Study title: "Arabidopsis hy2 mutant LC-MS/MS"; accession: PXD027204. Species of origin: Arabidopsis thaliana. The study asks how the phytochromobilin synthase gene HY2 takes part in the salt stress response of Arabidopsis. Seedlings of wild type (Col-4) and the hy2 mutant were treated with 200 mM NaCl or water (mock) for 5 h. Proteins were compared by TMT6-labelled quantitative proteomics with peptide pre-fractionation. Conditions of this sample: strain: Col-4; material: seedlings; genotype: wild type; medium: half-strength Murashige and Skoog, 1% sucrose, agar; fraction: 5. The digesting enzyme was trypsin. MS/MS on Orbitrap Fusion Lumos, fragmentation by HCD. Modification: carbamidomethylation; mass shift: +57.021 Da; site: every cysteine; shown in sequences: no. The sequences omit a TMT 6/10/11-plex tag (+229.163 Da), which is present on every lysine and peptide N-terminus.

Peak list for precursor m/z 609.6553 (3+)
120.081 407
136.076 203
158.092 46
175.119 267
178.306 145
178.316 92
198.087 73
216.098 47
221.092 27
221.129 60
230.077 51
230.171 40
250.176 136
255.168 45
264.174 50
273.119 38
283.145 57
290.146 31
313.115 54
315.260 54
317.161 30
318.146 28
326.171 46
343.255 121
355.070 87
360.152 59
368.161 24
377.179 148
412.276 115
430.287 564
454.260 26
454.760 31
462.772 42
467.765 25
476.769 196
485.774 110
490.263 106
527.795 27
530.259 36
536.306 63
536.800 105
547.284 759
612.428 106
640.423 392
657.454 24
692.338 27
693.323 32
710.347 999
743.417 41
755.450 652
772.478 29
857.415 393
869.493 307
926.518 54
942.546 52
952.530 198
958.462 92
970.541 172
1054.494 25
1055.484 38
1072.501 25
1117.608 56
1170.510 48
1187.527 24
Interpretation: ISPLDNTFYGLSDR
Assignment confidence: high
Precursor error: +1.5 ppm
Explained intensity: 82%
Bonds covered: 12 of 13
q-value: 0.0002
Observed mass: 1825.944 Da
Residues the ladder does not order: P3-L4
Peaks accounted for: imm F = 120.081 | imm Y = 136.076 | y1-NH3 = 158.092 | y1 = 175.119 | internal-NT-H2O = 198.087 | internal-NT = 216.098 | internal-YG = 221.092 | internal-DN = 230.077 | intact tag = 230.171 | y2-NH3 = 273.119 | y2 = 290.146 | a1 = 315.260 | internal-PLD = 326.171 | b1 = 343.255 | y3-NH3 = 360.152 | internal-FYG = 368.161 | y3 = 377.179 | b2-H2O = 412.276 | b2 = 430.287 | y4 = 490.263 | y5-NH3 = 530.259 | y5 = 547.284 | a4 = 612.428 | b4 = 640.423 | y6-H2O = 692.338 | y6-NH3 = 693.323 | y6 = 710.347 | b5 = 755.450 | y7 = 857.415 | b6 = 869.493 | a7 = 942.546 | b7-H2O = 952.530 | y8 = 958.462 | b7 = 970.541 | y9-H2O = 1054.494 | y9-NH3 = 1055.484 | y9 = 1072.501 | b8 = 1117.608 | y10-NH3 = 1170.510 | y10 = 1187.527